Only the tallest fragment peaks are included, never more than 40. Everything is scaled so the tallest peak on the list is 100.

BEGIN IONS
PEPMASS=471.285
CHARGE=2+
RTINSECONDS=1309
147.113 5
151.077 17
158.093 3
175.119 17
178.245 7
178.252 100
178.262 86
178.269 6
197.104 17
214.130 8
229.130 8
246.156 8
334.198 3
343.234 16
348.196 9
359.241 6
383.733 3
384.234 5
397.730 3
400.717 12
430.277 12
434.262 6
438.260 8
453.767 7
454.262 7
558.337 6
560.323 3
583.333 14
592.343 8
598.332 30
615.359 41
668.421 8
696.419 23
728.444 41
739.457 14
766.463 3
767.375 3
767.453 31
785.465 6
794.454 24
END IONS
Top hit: GRIGQAIAR (prob. 99%)
Elemental formula: C39H72N16O11
Theoretical neutral mass: 940.5566 Da
Share of listed intensity explained: 47%
Bond coverage: 7 of 8
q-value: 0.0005
Protein match: Glyoxylate reductase/hydroxypyruvate reductase (GRHPR, Q9UBQ7)
Position in protein: 162-170
Organism: Homo sapiens
Residues the ladder does not order: G1-R2
Identified fragments:
158.09 → y1-NH3
175.12 → y1
197.10 → b2-NH3
214.13 → b2
229.13 → y2-NH3
246.16 → y2
359.24 → y3
384.23 → b4
430.28 → y4
434.26 → y8-NH3(2+)
558.34 → y5
583.33 → b6
598.33 → y6-NH3
615.36 → y6
668.42 → a7
696.42 → b7
728.44 → y7
739.46 → a8
767.45 → b8

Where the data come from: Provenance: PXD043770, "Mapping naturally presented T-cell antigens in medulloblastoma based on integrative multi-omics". Species sampled: Homo sapiens. Recorded for this sample: material: brain tumor tissue; clinical group: medulloblastoma; extract: HLA class I immunoprecipitation (W6/32). No protease was used to prepare these peptides. Recorded with CID fragmentation (instrument: Orbitrap Fusion Lumos).